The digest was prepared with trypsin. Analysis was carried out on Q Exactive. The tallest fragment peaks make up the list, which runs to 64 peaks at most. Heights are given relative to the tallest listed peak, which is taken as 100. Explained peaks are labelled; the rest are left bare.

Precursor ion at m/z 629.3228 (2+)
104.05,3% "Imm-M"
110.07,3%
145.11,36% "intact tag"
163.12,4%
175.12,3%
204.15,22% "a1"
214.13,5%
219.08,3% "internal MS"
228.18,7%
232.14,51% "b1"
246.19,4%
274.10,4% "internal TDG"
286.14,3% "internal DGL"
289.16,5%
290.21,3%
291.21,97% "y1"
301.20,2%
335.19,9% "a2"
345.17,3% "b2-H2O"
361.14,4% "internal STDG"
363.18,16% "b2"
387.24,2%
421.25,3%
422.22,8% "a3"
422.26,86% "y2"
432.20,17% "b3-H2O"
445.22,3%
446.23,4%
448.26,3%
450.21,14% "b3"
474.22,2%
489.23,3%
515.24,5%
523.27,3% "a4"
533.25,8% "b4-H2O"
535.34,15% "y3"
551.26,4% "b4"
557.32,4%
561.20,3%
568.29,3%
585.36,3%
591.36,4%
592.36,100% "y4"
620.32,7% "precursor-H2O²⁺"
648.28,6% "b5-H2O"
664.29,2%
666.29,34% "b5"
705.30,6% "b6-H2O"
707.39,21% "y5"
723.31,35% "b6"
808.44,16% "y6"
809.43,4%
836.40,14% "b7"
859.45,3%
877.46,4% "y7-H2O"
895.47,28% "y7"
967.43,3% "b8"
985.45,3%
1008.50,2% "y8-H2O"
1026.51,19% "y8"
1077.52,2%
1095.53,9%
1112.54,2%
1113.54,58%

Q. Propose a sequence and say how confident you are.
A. [iTRAQ4plex]-SMSTDGLMK[iTRAQ4plex], 99%